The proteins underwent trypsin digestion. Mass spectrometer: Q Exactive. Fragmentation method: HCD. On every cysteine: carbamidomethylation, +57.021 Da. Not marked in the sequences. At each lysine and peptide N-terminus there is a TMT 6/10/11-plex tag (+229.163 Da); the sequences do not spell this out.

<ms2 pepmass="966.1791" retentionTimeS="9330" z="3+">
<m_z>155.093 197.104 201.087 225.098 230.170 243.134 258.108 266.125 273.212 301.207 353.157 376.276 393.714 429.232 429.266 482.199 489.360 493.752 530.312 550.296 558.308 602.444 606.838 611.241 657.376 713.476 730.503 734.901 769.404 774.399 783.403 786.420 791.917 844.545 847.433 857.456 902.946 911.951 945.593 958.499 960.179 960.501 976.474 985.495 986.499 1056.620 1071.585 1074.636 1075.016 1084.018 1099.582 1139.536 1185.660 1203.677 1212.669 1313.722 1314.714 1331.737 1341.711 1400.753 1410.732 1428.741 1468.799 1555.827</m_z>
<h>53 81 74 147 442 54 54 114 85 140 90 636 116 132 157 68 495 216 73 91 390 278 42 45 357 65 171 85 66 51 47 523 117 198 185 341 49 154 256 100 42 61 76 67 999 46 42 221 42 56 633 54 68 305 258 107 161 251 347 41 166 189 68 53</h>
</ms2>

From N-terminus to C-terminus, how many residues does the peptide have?
Residues: 21.

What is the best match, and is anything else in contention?
AQEVEAELLESHQEETNQLLK (almost certain)

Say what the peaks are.
197.104 is internal-SH-CO; 201.087 is internal-EA; 225.098 is internal-SH; 230.170 is whole tag; 243.134 is internal-EL; 258.108 is internal-QE; 266.125 is internal-HQ; 273.212 is a1; 301.207 is b1; 353.157 is internal-SHQ; 376.276 is y1; 429.266 is b2; 482.199 is internal-ESHQ; 489.360 is y2; 530.312 is a3; 558.308 is b3; 602.444 is y3; 657.376 is b4; 713.476 is y4-NH3; 730.503 is y4; 734.901 is y10++; 774.399 is b12-H2O++; 783.403 is b12++; 786.420 is b5; 844.545 is y5; 847.433 is b13++; 857.456 is b6; 902.946 is b14-H2O++; 911.951 is b14++; 945.593 is y6; 958.499 is a7; 960.179 is prec-H2O+++; 960.501 is prec-NH3+++; 976.474 is b15++; 986.499 is b7; 1056.620 is y7-H2O; 1071.585 is a8; 1074.636 is y7; 1075.016 is b17-H2O++; 1084.018 is b17++; 1099.582 is b8; 1139.536 is b18-NH3++; 1185.660 is y8-H2O; 1203.677 is y8; 1212.669 is b9; 1313.722 is y9-H2O; 1314.714 is y9-NH3; 1331.737 is y9; 1341.711 is b10; 1400.753 is a11; 1410.732 is b11-H2O; 1428.741 is b11; 1468.799 is y10; 1555.827 is y11

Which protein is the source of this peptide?
Golgin subfamily A member 4 (GOLGA4, Q13439), residues 2023 to 2043.

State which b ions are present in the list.
b1, b2, b3, b4, b5, b6, b7, b8, b9, b10, b11, b12, b13, b14, b15 and b17.

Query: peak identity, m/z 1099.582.
m/z 1099.582: b8, the first 8 residues (AQEVEAEL), charge 1+.

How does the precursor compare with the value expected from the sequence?
Taking 966.1817 as the calculated m/z, the error equals -2.6 ppm.